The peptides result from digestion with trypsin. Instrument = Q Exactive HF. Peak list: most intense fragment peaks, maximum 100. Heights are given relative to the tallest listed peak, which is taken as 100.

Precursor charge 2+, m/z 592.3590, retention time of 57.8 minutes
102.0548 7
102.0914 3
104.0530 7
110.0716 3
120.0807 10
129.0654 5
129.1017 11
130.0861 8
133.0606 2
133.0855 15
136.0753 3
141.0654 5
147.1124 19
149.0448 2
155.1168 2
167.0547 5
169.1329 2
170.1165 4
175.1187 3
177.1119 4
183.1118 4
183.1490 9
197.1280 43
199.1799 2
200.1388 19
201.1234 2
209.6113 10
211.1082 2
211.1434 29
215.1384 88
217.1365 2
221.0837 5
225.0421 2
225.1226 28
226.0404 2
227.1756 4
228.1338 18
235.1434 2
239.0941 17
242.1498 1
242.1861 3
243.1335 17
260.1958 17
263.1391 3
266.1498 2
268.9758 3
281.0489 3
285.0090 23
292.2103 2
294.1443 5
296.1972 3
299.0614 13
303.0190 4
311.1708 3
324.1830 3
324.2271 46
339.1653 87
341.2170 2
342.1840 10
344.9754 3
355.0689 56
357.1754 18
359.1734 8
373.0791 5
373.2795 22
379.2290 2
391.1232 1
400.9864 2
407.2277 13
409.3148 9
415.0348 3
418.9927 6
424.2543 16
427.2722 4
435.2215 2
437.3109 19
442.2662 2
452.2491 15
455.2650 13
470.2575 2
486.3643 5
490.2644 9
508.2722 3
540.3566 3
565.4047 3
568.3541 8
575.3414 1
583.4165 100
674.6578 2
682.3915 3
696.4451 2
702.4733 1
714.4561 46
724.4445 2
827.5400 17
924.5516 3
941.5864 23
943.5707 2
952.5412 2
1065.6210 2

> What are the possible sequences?
ELNLMPLLIK, probability 99%

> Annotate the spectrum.
102.0548,a1
104.0530,immonium M
129.1017,y1-H2O
130.0861,y1-NH3
147.1124,y1
183.1490,int PL-CO
199.1799,int LL-CO
200.1388,int LN-CO
211.1434,int PL
215.1384,a2
225.1226,b2-H2O
227.1756,int LL
228.1338,int LN
242.1861,y2-H2O
243.1335,b2
260.1958,y2
292.2103,y5^2
324.2271,int PLL
339.1653,b3-H2O
341.2170,int LNL
342.1840,int LMP
357.1754,b3
359.1734,int NLM
373.2795,y3
437.3109,int PLLI
442.2662,a4
452.2491,b4-H2O
455.2650,int LMPL
470.2575,b4
486.3643,y4
583.4165,y5
714.4561,y6
827.5400,y7
924.5516,y8-NH3
941.5864,y8

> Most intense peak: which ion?
The peak at m/z 583.4165 is y5: the last 5 residues (PLLIK), charge 1+.

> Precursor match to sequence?
The deviation from the calculated m/z of 592.3596 is -1.0 ppm.

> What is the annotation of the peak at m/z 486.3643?
m/z 486.3643 is labelled y4, which refers to the last 4 residues (LLIK), charge 1+.

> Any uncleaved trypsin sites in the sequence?
No.